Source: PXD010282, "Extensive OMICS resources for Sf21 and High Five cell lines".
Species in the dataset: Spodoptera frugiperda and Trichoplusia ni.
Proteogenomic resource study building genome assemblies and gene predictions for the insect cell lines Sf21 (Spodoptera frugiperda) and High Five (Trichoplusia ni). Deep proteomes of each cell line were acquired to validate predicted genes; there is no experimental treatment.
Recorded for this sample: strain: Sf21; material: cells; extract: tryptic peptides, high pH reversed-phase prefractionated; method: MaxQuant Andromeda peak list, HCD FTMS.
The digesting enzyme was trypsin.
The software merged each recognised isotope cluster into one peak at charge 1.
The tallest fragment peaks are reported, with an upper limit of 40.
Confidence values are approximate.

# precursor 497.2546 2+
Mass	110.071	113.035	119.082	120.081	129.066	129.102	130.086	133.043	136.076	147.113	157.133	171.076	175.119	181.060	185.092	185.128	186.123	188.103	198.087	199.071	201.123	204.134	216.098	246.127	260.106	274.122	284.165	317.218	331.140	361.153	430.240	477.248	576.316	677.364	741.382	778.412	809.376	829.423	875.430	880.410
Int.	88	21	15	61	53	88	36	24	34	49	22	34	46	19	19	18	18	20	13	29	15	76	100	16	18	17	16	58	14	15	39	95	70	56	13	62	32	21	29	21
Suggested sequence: TNTTVC(+57.02)LGK
Confidence in the match: 99%
Molecular formula: C40H72N12O15S; Calculated mass: 992.4961 Da; Share of listed intensity explained: 62%; Bonds covered: 7 of 8; Observed mass: 992.495 Da; Order taken from the database: T1-N2
Fragment matches: y1-H2O 129.102, y1-NH3 130.086, immonium C(cam) 133.043, y1 147.113, y2-H2O 186.123, a2 188.103, b2-H2O 198.087, b2-NH3 199.071, int TV 201.123, y2 204.134, b2 216.098, int C(+57.02)L-CO 246.127, int VC(+57.02) 260.106, int C(+57.02)L 274.122, y3 317.218, int C(+57.02)LG 331.140, int TVC(+57.02) 361.153, y4 477.248, y5 576.316, y6 677.364, y7 778.412, y8-NH3 875.430